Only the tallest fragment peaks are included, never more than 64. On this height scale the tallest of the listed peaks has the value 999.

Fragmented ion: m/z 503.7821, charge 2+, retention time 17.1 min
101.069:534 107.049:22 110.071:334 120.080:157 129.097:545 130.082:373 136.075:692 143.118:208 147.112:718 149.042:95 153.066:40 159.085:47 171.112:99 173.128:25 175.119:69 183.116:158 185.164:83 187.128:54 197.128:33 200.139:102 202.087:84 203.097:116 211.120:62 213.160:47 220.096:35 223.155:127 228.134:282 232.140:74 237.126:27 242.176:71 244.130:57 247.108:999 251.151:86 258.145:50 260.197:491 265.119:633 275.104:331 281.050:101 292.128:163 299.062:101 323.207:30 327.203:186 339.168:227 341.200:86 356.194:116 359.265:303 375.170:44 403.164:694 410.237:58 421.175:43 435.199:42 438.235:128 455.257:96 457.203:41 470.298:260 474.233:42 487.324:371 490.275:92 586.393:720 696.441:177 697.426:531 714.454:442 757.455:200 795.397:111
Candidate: EYQVQVLK
Probability correct: 99%
Molecular formula: C46H75N11O14; Monoisotopic mass: 1005.5495 Da; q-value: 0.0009; Neutral mass: 1005.550 Da; Order not shown by the fragments: E1-Y2
Labelled peaks: 147.112 [y1], 260.197 [y2], 359.265 [y3], 487.324 [y4], 586.393 [y5], 714.454 [y6], 421.175 [b3], 470.298 [y4-NH3], 697.426 [y6-NH3], 275.104 [b2-H2O], 403.164 [b3-H2O], 265.119 [a2], 185.164 [int VL-CO], 200.139 [int QV-CO], 213.160 [int VL], 228.134 [int QV], 292.128 [int YQ], 327.203 [int VQV], 356.194 [int QVQ], 136.075 [imm. Y]

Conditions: Digestion enzyme: trypsin.